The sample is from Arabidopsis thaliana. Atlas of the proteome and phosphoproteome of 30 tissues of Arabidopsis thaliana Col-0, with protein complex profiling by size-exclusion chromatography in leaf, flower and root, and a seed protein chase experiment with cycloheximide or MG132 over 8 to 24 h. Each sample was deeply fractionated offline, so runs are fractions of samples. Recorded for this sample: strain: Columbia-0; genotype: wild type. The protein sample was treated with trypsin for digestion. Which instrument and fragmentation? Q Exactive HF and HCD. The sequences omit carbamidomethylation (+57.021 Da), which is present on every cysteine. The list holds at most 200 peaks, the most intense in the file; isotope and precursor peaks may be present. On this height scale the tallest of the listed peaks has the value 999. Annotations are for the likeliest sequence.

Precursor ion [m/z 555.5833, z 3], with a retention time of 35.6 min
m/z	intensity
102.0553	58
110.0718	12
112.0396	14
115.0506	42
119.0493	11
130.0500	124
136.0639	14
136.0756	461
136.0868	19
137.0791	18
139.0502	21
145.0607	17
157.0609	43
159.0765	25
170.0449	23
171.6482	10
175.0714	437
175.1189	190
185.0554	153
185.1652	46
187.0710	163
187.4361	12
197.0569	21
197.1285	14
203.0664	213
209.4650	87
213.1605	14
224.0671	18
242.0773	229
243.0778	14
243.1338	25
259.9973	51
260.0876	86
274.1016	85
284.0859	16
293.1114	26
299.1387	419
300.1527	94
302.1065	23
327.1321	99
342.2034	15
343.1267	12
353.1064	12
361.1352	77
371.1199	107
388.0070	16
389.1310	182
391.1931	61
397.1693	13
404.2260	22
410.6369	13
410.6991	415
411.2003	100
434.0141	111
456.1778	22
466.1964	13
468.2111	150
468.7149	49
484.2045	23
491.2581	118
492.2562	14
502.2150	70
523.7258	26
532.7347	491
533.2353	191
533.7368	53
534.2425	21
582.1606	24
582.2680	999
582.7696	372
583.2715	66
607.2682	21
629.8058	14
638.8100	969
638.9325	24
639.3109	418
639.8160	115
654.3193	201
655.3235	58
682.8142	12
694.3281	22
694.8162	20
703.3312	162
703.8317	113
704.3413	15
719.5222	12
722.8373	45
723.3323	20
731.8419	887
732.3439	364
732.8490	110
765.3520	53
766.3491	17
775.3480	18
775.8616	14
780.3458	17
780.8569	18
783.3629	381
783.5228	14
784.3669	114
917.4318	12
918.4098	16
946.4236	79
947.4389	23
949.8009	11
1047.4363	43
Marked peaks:
175.1189,y1
391.1931,y3
607.2682,y5
410.6991,y7(2+)
468.2111,y8(2+)
532.7347,y9(2+)
582.2680,y10(2+)
638.8100,y11(2+)
703.3312,y12(2+)
731.8419,y13(2+)
203.0664,b2
260.0876,b3
389.1310,b4
502.2150,b5
1047.4363,y9-17
523.7258,y9-18(2+)
629.8058,y11-18(2+)
694.3281,y12-18(2+)
694.8162,y12-17(2+)
722.8373,y13-18(2+)
185.0554,b2-18
242.0773,b3-18
371.1199,b4-18
484.2045,b5-18
175.0714,a2
361.1352,a4
145.0607,internal SG
159.0765,internal GE-28
185.1652,internal LV-28
187.0710,internal GE
213.1605,internal LV
243.1338,internal EL
274.1016,internal SGE
300.1527,internal GEL
342.2034,internal ELV
102.0553,immonium E
243.0778,b3-18 13C
411.2003,y7(2+) 13C
468.7149,y8(2+) 13C
533.2353,y9(2+) 13C
533.7368,y9(2+) 13C2
534.2425,y9(2+) 13C3
582.7696,y10(2+) 13C
583.2715,y10(2+) 13C2
639.3109,y11(2+) 13C
639.8160,y11(2+) 13C2
703.8317,y12(2+) 13C
723.3323,y13-18(2+) 13C
732.3439,y13(2+) 13C
732.8490,y13(2+) 13C2
Best match: DSGELVEDGRSESER (prob. 0.99)
Theoretical neutral mass: 1663.7285 Da; Precursor mass error: -0.3 ppm; Share of listed intensity explained: 74%; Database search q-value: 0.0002; Neutral mass: 1663.728 Da; Order not shown by the fragments: D1-S2, G9-R10, S11-E12, S13-E14
Probable co-eluting peptide: YYEYSTQR/2 at m/z 555.25, with b2 327.1321, y3 404.2260, b3 456.1778, y4 491.2581, y5 654.3193, y6 783.3629, y7 946.4236